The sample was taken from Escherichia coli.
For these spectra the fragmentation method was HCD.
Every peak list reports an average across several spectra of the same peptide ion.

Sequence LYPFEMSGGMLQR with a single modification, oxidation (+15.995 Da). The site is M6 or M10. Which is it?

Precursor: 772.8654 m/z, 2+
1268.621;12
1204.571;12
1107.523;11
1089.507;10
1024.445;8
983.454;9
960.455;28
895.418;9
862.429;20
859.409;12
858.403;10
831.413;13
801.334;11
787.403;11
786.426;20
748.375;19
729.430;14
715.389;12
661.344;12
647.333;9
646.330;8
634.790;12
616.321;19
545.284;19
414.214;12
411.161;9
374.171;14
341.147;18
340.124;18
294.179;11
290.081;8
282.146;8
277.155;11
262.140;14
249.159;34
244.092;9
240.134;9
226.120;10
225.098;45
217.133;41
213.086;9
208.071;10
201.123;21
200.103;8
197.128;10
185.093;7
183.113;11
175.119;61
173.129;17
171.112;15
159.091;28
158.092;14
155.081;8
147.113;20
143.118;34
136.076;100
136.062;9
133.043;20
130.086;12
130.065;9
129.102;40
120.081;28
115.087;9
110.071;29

Position of the modification: M6. Written out: LYPFEM[+15.9949]SGGMLQR. On the basis of y6 at 661.344 and y7 at 748.375, the site that fits is M6, not M10.

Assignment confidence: high
Interpreted peaks: 120.081 = imm. F, 136.076 = imm. Y, 158.092 = y1-NH3, 175.119 = y1, 249.159 = a2, 277.155 = b2, 374.171 = internal PFE, 634.790 = y11++, 661.344 = y6, 748.375 = y7, 831.413 = y8-CH4SO, 895.418 = y8, 960.455 = y9-CH4SO, 1024.445 = y9, 1107.523 = y10-CH4SO, 1204.571 = y11-CH4SO